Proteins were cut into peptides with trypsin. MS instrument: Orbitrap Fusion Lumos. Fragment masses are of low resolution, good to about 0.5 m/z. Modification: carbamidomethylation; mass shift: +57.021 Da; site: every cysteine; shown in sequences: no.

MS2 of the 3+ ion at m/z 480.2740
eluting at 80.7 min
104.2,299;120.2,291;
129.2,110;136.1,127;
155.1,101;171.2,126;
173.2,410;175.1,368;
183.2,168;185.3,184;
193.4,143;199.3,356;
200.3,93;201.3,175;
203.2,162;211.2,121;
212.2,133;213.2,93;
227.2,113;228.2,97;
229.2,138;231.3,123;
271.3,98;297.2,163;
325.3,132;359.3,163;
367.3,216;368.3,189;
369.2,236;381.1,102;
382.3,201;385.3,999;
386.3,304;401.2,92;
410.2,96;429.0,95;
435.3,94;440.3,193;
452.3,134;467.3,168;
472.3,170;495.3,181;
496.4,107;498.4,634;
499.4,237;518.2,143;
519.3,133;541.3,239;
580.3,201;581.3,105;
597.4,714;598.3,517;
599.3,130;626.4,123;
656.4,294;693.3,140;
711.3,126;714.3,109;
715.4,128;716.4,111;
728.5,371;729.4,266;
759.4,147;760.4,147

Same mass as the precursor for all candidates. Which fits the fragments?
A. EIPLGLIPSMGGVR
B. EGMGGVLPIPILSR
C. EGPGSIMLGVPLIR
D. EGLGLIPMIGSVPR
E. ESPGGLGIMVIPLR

E

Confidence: secure, 99%
Fragment ions: 175.1 y1, 385.3 y3, 193.4 y3²⁺, 498.4 y4, 597.4 y5, 728.5 y6, 541.3 b6, 367.3 y3-H2O, 410.2 b5-H2O, 271.3 y2-NH3 or b6²⁺, 104.2 immonium M, 386.3 y3+i, 499.4 y4+i